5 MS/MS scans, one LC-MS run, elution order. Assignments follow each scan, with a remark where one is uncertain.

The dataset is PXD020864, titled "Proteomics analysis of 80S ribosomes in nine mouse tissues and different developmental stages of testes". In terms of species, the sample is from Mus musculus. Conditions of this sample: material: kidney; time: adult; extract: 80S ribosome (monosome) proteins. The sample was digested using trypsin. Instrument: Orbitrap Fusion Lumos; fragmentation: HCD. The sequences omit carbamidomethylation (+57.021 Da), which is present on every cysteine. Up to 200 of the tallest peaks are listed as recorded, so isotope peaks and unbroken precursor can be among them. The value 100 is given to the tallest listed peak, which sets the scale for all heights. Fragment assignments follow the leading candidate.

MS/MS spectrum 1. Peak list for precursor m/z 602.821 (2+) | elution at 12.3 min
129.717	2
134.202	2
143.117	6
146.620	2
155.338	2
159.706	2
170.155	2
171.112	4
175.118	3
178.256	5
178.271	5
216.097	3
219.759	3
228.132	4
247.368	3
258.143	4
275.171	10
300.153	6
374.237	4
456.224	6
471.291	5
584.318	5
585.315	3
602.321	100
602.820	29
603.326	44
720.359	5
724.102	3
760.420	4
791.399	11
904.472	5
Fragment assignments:
175.118  y1 +R
720.359  y6
791.399  y7 +A
904.472  y8 +I
171.112  b2 +GI
300.153  b3 +E
143.117  a2
Sequence: GIEIAKENSSR as its M+1 isotope
Match probability: 99%
Modified residues: none; Calculated monoisotopic mass: 1202.6255 Da; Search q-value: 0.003; Organism: Mus musculus; Order not shown by the fragments: G1-I2, K6-S10

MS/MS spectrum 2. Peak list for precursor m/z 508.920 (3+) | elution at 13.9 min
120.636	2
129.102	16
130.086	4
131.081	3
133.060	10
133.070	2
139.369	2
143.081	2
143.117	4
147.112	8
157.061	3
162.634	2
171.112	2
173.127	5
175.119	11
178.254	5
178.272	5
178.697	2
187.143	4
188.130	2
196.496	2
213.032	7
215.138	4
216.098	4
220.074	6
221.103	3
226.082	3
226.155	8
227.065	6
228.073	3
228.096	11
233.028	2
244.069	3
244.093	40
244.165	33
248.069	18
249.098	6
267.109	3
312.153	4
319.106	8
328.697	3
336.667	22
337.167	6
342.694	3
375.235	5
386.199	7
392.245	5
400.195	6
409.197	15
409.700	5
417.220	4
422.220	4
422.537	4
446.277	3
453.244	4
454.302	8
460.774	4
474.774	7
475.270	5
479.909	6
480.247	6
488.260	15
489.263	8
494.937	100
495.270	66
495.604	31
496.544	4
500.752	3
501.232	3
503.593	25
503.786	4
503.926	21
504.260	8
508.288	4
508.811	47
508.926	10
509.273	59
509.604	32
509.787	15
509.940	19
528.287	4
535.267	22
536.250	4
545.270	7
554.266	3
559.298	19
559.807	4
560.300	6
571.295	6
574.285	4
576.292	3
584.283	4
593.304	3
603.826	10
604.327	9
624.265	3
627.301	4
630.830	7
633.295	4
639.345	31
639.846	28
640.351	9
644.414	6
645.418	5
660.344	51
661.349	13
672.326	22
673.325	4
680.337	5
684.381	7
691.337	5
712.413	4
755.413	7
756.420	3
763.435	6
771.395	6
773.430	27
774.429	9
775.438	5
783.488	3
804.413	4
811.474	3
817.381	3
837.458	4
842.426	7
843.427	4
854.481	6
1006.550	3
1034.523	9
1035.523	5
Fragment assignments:
147.112  y1 +K
244.165  y2 +P
454.302  y4 +PL
446.277  y8 2+
503.786  y9 2+ +D
603.826  y11 2+ +AE
639.345  y12 2+ +A
479.909  y13 3+ +C
248.069  b2 +SC
319.106  b3 +A
129.102  y1-H2O
130.086  y1-NH3
226.155  y2-H2O
559.298  y10-H2O 2+
630.830  y12-NH3 2+
220.074  a2
480.247  y13 3+ iso1
604.327  y11 2+ iso1
639.846  y12 2+ iso1
640.351  y12 2+ iso2
Sequence: SCAAEDKATHPLPK
Match probability: 99%
Modified residues: only the fixed ones; Calculated monoisotopic mass: 1523.7402 Da; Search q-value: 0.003; Organism: Mus musculus; Order not shown by the fragments: A4-E5, K7-H10, P11-L12

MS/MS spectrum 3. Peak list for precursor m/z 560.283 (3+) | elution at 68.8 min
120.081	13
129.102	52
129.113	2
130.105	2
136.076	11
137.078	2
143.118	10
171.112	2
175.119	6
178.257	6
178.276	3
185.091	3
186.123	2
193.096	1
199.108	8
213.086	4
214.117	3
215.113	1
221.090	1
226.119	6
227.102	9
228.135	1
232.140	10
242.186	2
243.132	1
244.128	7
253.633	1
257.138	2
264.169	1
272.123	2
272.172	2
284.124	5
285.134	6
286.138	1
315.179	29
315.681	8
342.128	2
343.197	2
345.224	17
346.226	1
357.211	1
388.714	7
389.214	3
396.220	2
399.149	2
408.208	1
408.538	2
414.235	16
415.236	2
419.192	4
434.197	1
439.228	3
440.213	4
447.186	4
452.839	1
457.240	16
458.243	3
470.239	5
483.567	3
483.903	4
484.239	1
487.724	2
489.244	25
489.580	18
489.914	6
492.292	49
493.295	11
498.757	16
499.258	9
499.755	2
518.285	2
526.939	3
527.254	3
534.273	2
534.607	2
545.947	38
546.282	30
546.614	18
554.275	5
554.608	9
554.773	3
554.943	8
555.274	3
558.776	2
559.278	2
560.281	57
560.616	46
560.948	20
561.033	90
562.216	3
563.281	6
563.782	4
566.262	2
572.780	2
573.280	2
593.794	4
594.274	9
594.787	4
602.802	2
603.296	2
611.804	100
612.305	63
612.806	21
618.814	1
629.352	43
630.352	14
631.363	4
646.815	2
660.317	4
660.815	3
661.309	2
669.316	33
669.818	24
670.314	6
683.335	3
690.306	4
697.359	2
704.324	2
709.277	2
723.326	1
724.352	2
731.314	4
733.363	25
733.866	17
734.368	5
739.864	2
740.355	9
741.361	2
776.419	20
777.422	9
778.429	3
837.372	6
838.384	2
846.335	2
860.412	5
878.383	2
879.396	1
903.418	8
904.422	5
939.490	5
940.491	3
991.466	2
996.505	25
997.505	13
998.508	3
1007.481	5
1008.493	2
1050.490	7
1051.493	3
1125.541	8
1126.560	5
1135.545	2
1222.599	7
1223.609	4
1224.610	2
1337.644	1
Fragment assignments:
175.119  y1 +R
232.140  y2 +G
345.224  y3 +I
492.292  y4 +F
629.352  y5 +H
315.179  y5 2+
776.419  y6 +F
388.714  y6 2+
939.490  y7 +Y
996.505  y8 +G
498.757  y8 2+
1125.541  y9 +E
563.281  y9 2+
1222.599  y10 +P
611.804  y10 2+
669.316  y11 2+ +D
733.363  y12 2+ +K
489.244  y12 3+
526.939  y13 3+ +I
214.117  b2 +(+43.01)-GI
457.240  b4 +KD
683.335  b6 +PE
740.355  b7 +G
903.418  b8 +Y
1050.490  b9 +F
594.274  b10 2+ +H
724.352  b12 2+ +FI
215.113  y2-NH3
602.802  y10-H2O 2+
603.296  y10-NH3 2+
660.317  y11-H2O 2+
439.228  b4-H2O
440.213  b4-NH3
723.326  b7-NH3
186.123  a2
554.275  prec-H2O 3+
554.608  prec-NH3 3+
560.281  prec 3+
143.118  int. IG-CO
171.112  int. IG
185.091  int. DP-CO
193.096  int. GY-CO
199.108  int. PE-CO
213.086  int. DP
221.090  int. GY
227.102  int. PE
242.186  int. IK
244.128  int. KD
257.138  int. FH-CO
284.124  int. PEG
285.134  int. FH
342.128  int. DPE
357.211  int. IKD
399.149  int. DPEG
447.186  int. PEGY
731.314  int. PEGYFH
120.081  imm. F
129.113  imm. R
136.076  imm. Y
137.078  imm. Y iso1
286.138  int. FH iso1
315.681  y5 2+ iso1
346.226  y3 iso1
389.214  y6 2+ iso1
458.243  b4 iso1
489.580  y12 3+ iso1
489.914  y12 3+ iso2
493.295  y4 iso1
499.258  y8 2+ iso1
499.755  y8 2+ iso2
554.943  prec-NH3 3+ iso1
555.274  prec-NH3 3+ iso2
560.616  prec 3+ iso1
560.948  prec 3+ iso2
563.782  y9 2+ iso1
612.305  y10 2+ iso1
612.806  y10 2+ iso2
630.352  y5 iso1
660.815  y11-H2O 2+ iso1
669.818  y11 2+ iso1
670.314  y11 2+ iso2
733.866  y12 2+ iso1
734.368  y12 2+ iso2
741.361  b7 iso1
777.422  y6 iso1
778.429  y6 iso2
904.422  b8 iso1
940.491  y7 iso1
997.505  y8 iso1
998.508  y8 iso2
1051.493  b9 iso1
1223.609  y10 iso1
1224.610  y10 iso2
Sequence: (+43.01)-GIKDPEGYFHFIGR
Match probability: 85%
Modified residues: carbamylation on the N-terminus; Calculated monoisotopic mass: 1677.8263 Da; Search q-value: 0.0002; Organism: Mus musculus; Order not shown by the fragments: none

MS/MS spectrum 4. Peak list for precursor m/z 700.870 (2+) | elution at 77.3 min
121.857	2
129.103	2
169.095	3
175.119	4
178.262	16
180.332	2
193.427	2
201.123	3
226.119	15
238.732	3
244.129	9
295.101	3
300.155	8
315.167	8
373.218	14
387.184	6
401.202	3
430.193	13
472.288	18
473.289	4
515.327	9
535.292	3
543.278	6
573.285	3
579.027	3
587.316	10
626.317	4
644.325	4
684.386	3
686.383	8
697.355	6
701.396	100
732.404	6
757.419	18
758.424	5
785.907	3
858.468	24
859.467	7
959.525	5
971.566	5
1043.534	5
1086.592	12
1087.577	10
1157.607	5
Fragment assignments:
175.119  y1 +R
373.218  y3 +PT
472.288  y4 +V
587.316  y5 +D
686.383  y6 +V
757.419  y7 +A
858.468  y8 +T
1086.592  y10 +DL
1157.607  y11 +A
244.129  b2 +(+43.01)-SL
315.167  b3 +A
430.193  b4 +D
543.278  b5 +L
644.325  b6 +T
226.119  b2-H2O
626.317  b6-H2O
697.355  b7-H2O
300.155  int. LAD
387.184  int. TAVD
401.202  int. ADLT
473.289  y4 iso1
758.424  y7 iso1
859.467  y8 iso1
Sequence: (+43.01)-SLADLTAVDVPTR
Match probability: 90%
Modified residues: carbamylation on the N-terminus; Calculated monoisotopic mass: 1399.7307 Da; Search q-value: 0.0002; Organism: Mus musculus; Order not shown by the fragments: S1-L2, P11-T12

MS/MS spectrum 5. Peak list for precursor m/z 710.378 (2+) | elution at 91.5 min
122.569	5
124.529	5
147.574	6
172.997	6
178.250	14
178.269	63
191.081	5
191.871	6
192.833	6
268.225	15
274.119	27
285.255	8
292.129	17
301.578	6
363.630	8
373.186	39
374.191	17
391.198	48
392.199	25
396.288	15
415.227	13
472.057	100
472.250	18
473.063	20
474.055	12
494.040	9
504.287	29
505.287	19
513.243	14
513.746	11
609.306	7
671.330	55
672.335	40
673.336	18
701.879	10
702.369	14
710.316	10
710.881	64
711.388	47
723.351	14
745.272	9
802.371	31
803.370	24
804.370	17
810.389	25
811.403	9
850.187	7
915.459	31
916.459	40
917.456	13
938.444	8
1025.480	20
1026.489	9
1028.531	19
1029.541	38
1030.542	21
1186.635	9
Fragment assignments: none
Sequence: no reliable match